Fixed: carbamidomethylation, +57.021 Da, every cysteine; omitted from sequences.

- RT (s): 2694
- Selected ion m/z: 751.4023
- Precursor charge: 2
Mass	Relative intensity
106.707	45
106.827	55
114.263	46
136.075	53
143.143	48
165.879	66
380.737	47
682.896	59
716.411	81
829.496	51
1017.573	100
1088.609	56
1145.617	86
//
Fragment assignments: 1017.573 -> y9 | 1145.617 -> y11 | 716.411 -> y6 | 1088.609 -> y10 | 829.496 -> y7
Interpretation: IDQGASTITQQLAR (highly likely, 90%)
Modifications: none; Calculated mass: 1500.7896 Da; Precursor error: +0.3 ppm; Share of listed intensity explained: 47%; Cleavages seen: 5 of 13; Measured neutral mass: 1500.790 Da; Stretches of unproven order: I1-Q3, S6-T7, T9-R14

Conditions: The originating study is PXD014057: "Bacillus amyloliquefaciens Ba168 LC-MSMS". Taxon: Bacillus amyloliquefaciens. Culture supernatant proteins precipitated with ammonium sulfate, FASP digestion with trypsin, C18 desalting; nanoLC-MS/MS on C18 (60 min gradient) with Q Exactive, positive mode, data-dependent top10 HCD. Sample details: strain: Ba168 (CGMCC 6462); material: culture supernatant proteins; medium: inorganic nitrogen medium (glucose, ammonium sulfate); time: 72 h; extract: ammonium sulfate precipitate, tryptic digest. The peptides result from digestion with trypsin. The measurements were made on Q Exactive.